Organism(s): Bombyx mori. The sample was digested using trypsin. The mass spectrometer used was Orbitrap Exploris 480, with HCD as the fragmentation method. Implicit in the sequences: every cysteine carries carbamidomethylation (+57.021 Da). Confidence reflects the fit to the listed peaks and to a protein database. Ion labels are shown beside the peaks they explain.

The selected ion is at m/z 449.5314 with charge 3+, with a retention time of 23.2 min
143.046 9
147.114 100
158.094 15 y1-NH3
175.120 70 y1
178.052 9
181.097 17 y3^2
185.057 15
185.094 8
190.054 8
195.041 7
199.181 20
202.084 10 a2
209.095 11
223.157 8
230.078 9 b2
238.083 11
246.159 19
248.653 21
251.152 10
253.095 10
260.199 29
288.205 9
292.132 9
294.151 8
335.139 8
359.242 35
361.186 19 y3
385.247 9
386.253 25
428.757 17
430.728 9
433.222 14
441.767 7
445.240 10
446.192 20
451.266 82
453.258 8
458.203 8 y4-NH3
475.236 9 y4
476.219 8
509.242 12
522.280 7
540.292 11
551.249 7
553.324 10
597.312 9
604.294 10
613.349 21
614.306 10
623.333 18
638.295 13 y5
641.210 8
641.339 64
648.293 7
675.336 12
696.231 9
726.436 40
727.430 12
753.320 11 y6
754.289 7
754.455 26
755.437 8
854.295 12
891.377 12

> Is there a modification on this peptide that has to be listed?
The answer is no.

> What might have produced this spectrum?
DNQVHDYNGER
Match confidence: 99%

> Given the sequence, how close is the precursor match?
From the calculated m/z, 449.5288, an error of +5.7 ppm follows.

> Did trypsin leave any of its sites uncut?
There are none.